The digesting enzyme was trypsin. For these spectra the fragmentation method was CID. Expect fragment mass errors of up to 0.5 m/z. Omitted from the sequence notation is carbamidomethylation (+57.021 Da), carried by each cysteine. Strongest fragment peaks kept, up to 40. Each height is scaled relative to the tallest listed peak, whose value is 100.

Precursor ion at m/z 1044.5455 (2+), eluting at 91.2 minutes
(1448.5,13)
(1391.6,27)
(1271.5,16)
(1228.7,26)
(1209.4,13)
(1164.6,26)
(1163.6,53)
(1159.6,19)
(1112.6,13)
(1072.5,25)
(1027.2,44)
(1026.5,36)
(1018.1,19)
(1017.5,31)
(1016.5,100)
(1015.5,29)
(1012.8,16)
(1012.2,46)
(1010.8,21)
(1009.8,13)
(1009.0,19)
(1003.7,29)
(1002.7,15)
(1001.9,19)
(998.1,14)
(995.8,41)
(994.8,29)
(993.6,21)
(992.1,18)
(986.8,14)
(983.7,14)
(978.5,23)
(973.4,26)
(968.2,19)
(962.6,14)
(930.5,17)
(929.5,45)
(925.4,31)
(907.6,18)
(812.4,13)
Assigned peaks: b7+ 812.4, b8+ 925.4, y8+ 929.5, y8+ isotope 930.5, y9+ 1016.5, y9+ isotope 1017.5, b9+ 1072.5, b10+ 1159.6, y10+ 1163.6, y10+ isotope 1164.6, a11+ 1228.7, y12+ 1391.6
Best match: ELLELVDIFSPNETELAR, 0.90
Molecular formula: C93H150N22O32
Monoisotopic mass: 2087.0787 Da
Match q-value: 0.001
Precursor neutral mass: 2087.076 Da
Residues whose order the peaks leave open: E1-V6, P11-R18